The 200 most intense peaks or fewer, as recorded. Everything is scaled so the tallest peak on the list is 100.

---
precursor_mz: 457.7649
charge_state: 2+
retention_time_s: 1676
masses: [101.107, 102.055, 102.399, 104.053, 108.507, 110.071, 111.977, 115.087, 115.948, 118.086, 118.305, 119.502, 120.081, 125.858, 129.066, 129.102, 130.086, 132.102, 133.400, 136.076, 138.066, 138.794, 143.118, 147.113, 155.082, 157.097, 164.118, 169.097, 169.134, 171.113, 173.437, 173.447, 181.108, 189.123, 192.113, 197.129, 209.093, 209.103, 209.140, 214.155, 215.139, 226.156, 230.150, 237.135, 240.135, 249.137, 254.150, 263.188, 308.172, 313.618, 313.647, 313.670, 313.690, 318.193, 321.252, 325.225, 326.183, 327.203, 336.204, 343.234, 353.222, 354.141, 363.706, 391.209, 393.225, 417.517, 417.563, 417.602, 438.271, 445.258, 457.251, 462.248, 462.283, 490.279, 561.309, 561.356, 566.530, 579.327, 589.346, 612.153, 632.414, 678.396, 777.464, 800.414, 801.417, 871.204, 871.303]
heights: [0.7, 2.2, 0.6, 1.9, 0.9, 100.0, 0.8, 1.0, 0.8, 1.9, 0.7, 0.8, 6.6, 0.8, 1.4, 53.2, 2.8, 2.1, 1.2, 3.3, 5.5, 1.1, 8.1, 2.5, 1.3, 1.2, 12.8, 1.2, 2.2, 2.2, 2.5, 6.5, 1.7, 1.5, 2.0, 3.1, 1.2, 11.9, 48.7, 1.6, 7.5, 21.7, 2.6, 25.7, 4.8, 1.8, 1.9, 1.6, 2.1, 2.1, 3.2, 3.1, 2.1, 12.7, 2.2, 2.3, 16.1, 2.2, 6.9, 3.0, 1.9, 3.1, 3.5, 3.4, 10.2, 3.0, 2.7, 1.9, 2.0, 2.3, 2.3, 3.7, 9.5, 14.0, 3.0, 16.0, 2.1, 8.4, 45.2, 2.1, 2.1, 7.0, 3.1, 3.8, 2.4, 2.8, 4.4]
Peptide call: HVVGPVHAV - secure, 99%
Backbone bonds with an ion: 8 of 8
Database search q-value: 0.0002
Source protein: Inactive histone-lysine N-methyltransferase 2E (KMT2E, Q8IZD2)
Protein positions: 1654-1662
Taxon: Homo sapiens
Order not fixed by the main ion series: none
Matched peaks: 110.071 = H immonium, 129.102 = VG-CO internal, 209.140 = a2, 589.346 = b6, 237.135 = b2, 326.183 = y3, 490.279 = b5, 318.193 = b3-H2O, 209.103 = HA internal, 393.225 = b4, 462.283 = a5, 579.327 = y6, 678.396 = y7, 336.204 = b3, 363.706 = b7++, 391.209 = GPVH internal, 197.129 = PV internal, 777.464 = y8, 171.113 = y2-H2O, 169.134 = PV-CO internal, 308.172 = y3-H2O, 118.086 = y1, 254.150 = VGP internal, 353.222 = VVGP internal, 181.108 = HA-CO internal, 189.123 = y2, 155.082 = GP internal, 157.097 = VG internal

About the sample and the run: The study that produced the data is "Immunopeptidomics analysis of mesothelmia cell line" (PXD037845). The material is from Homo sapiens. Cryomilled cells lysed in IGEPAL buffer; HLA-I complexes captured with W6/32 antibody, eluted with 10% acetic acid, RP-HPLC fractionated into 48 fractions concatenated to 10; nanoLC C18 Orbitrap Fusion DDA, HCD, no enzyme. The experiment did not involve protease digestion of the sample. Mass spectrometer: Orbitrap Fusion.